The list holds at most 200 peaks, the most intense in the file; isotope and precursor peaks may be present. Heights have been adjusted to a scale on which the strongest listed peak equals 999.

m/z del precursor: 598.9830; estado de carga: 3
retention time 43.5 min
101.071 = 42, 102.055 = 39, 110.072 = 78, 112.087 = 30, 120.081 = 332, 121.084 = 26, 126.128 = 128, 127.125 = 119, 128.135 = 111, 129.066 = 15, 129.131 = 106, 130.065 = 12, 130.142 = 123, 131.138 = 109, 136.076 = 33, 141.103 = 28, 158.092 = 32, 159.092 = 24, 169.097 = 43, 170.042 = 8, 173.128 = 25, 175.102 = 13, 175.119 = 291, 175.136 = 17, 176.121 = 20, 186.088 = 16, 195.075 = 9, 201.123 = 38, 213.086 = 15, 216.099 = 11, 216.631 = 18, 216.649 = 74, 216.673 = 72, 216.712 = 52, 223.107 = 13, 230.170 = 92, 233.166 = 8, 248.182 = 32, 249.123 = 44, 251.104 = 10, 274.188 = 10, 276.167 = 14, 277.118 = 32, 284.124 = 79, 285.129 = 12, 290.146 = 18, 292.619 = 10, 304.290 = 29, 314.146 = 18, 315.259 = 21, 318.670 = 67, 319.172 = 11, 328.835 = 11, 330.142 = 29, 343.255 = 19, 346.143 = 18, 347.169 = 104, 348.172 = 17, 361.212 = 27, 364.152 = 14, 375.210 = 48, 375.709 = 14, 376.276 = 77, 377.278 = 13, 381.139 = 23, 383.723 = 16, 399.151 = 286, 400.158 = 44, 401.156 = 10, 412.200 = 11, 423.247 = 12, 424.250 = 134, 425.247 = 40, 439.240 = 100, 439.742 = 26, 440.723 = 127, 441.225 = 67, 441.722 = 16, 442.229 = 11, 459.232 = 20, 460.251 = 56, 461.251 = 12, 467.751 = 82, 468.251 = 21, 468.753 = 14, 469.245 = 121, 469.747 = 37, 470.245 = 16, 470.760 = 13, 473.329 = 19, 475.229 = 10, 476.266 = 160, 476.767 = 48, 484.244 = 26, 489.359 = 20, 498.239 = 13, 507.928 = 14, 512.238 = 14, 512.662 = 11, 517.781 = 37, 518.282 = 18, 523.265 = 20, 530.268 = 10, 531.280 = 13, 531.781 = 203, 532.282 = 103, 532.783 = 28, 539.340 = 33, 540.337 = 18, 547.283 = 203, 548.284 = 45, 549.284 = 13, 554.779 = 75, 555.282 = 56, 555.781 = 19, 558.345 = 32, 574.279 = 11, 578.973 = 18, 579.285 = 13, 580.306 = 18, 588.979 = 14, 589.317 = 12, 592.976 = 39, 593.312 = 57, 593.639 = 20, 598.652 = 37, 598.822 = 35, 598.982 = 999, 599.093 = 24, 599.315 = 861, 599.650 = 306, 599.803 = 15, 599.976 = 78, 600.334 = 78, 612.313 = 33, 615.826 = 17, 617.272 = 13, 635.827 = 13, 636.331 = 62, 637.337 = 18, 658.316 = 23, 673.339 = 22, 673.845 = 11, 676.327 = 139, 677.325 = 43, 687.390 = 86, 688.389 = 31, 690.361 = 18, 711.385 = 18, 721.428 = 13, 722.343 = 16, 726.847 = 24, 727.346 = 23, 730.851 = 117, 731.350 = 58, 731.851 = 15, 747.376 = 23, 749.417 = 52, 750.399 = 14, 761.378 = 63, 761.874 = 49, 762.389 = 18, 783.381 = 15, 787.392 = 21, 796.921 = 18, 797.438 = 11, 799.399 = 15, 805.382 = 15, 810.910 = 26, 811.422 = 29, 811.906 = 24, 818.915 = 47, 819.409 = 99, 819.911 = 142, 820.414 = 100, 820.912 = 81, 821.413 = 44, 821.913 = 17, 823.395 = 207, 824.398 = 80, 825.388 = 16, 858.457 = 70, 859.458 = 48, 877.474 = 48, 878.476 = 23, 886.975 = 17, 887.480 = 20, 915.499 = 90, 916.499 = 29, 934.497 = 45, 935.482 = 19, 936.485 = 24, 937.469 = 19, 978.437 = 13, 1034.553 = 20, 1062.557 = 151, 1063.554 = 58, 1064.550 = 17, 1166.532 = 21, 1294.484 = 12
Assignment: (tmt)-LSQELDFVSHNVR with a sodium ion in place of a proton (+21.982 Da); the site is not settled (0.90)
From protein: Nucleobindin-1 (Nucb1, Q63083)
Protein positions: 84-96
Peak annotations: 101.071 imm(Q), 102.055 imm(E), 110.072 imm(H), 112.087 imm(R-NH3), 120.081 imm(F), 121.084 imm(F) iso1, 126.128 tag reporter, 127.125 tag reporter, 128.135 tag reporter, 129.131 tag reporter, 130.142 tag reporter, 131.138 tag reporter, 158.092 y1-NH3, 175.119 y1, 176.121 y1 iso1, 230.170 cleaved tag, 274.188 y2, 315.259 a1, 343.255 b1, 498.239 y8++, 554.779 y9++, 555.282 y9++ iso1, 555.781 y9++ iso2, 558.345 b3, 592.976 precursor-H2O+++, 593.312 precursor-NH3+++, 598.982 precursor+++, 599.315 precursor+++ iso1, 599.650 precursor+++ iso2, 612.313 y5, 687.390 b4, 688.389 b4 iso1, 711.385 y6, 726.847 y12++, 727.346 y12++ iso1, 761.378 b11++, 761.874 b11++ iso1, 810.910 b12++, 858.457 y7, 859.458 y7 iso1, 937.469 b6, 978.437 y8-NH3

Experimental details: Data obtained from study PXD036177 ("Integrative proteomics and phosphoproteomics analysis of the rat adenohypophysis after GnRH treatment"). Biological source: Rattus norvegicus. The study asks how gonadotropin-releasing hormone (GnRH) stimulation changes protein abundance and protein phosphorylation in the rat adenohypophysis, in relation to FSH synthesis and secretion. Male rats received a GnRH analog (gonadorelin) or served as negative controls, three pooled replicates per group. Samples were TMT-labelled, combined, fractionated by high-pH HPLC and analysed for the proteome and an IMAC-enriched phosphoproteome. The sample: material: adenohypophysis; multiplexed conditions: negative control and GnRH (gonadorelin) treated. Cleaved with trypsin. Fragmentation: HCD; instrument: Q Exactive HF.